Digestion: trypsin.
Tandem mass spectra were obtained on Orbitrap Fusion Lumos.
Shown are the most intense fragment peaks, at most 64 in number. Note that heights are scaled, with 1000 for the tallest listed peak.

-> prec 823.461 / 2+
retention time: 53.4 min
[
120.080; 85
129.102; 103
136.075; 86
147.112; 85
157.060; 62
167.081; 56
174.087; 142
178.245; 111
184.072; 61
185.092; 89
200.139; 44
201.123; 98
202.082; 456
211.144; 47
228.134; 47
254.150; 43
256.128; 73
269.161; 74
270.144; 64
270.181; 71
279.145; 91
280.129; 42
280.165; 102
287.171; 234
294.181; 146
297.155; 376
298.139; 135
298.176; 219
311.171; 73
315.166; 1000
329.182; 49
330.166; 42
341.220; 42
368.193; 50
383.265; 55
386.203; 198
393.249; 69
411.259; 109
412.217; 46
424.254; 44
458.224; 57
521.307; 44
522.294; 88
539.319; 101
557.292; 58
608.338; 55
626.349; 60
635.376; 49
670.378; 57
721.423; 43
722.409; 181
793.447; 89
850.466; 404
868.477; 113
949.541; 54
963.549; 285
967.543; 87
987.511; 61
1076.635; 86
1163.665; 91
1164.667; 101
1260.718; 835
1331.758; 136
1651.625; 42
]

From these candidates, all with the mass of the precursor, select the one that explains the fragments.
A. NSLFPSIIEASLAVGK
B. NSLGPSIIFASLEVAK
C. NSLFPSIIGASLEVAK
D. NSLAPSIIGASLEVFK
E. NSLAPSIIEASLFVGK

D fits best.

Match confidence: high
Peaks accounted for: 147.11 -> y1 +K | 294.18 -> y2 +F | 393.25 -> y3 +V | 522.29 -> y4 +E | 635.38 -> y5 +L | 722.41 -> y6 +S | 793.45 -> y7 +A | 850.47 -> y8 +G | 963.55 -> y9 +I | 1076.64 -> y10 +I | 1163.67 -> y11 +S | 1260.72 -> y12 +P | 1331.76 -> y13 +A | 202.08 -> b2 +NS | 315.17 -> b3 +L | 386.20 -> b4 +A | 129.10 -> y1-H2O | 184.07 -> b2-H2O | 297.16 -> b3-H2O | 298.14 -> b3-NH3 | 368.19 -> b4-H2O | 174.09 -> a2 | 287.17 -> a3 | 167.08 -> int(PS-H2O) | 185.09 -> int(PS) | 201.12 -> int(SL) | 256.13 -> int(APS) | 280.17 -> int(PSI-H2O) | 298.18 -> int(PSI) | 329.18 -> int(IGAS) | 330.17 -> int(SLE) | 411.26 -> int(PSII) | 539.32 -> int(PSIIGA) | 120.08 -> immonium F | 1164.67 -> y11 M+1